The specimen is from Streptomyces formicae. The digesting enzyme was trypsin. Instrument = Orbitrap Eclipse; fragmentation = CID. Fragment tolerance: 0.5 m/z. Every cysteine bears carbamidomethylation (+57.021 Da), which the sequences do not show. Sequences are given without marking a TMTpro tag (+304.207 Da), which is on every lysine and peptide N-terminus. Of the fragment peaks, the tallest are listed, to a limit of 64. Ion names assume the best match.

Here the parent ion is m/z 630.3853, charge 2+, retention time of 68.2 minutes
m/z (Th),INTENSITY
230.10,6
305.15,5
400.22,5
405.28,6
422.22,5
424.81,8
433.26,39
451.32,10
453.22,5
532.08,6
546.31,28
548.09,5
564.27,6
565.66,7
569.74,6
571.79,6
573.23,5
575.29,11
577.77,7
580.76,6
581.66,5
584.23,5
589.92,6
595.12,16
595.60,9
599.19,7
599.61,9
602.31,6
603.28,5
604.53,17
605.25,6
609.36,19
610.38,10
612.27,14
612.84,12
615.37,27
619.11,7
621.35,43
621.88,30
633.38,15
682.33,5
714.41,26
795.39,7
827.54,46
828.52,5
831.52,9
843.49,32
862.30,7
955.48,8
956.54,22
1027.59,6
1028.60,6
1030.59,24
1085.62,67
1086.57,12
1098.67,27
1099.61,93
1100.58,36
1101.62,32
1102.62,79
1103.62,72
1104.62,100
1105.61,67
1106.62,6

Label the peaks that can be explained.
[(1085.62, "b7"), (827.54, "y7"), (621.35, "prec-H2O²⁺"), (433.26, "b1"), (843.49, "b5"), (546.31, "b2"), (615.37, "b3-H2O"), (714.41, "y6"), (956.54, "b6"), (609.36, "y5-H2O"), (633.38, "b3"), (1086.57, "b7+i"), (405.28, "a1"), (828.52, "y7+i"), (400.22, "y3-NH3")]

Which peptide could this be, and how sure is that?
1. QLSPLLER - secure, 99%